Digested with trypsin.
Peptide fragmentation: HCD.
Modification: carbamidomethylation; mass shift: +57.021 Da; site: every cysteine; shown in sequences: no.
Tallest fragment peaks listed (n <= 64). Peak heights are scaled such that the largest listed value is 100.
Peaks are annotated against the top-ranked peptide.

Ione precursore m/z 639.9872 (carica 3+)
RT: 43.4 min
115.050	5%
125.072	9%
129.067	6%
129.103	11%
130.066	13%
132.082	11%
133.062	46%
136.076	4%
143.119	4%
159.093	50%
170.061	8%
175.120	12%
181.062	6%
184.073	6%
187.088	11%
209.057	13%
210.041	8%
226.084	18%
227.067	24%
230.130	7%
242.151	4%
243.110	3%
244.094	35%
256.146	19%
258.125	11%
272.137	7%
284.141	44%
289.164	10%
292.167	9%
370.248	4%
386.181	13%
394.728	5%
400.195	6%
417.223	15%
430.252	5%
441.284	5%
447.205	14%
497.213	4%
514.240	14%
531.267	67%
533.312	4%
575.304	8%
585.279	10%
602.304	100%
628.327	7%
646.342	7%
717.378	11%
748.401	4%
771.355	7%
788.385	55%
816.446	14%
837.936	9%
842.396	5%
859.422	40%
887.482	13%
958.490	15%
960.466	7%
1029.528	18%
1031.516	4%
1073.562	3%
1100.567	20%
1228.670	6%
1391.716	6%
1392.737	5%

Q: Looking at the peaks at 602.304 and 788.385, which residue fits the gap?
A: The distance between the peaks is 186.081, which fits the residue mass of tryptophan (W), 186.079.

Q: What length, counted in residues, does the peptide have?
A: Its length is 16 residues.

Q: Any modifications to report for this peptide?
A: No, nothing to report.

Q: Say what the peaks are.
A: 136.076 imm(Y); 159.093 imm(W); 175.120 y1; 226.084 b2-H2O; 227.067 b2-NH3; 230.130 internal AW-CO; 242.151 internal AAV; 243.110 internal NQ; 244.094 b2; 256.146 internal PW-CO; 258.125 internal AW; 272.137 y2-NH3; 284.141 internal PW; 289.164 y2; 292.167 internal YK; 370.248 internal KAAV; 386.181 y6-NH3++; 400.195 y3-NH3; 417.223 y3; 447.205 internal PWY; 514.240 y4-NH3; 531.267 y4; 575.304 internal PWYK; 585.279 y5-NH3; 602.304 y5; 646.342 internal PWYKA; 717.378 internal PWYKAA; 771.355 y6-NH3; 788.385 y6; 837.936 y14++; 842.396 y7-NH3; 859.422 y7; 958.490 y8; 960.466 b8; 1029.528 y9; 1100.567 y10; 1228.670 y11; 1391.716 y12

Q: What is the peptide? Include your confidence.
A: DQPWYKAAVAWANQNR - high

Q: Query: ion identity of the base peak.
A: m/z: 602.304 | Ion: y5 | Description: the last 5 residues (ANQNR), charge 1+

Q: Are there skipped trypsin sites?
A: 1 skipped, after K6.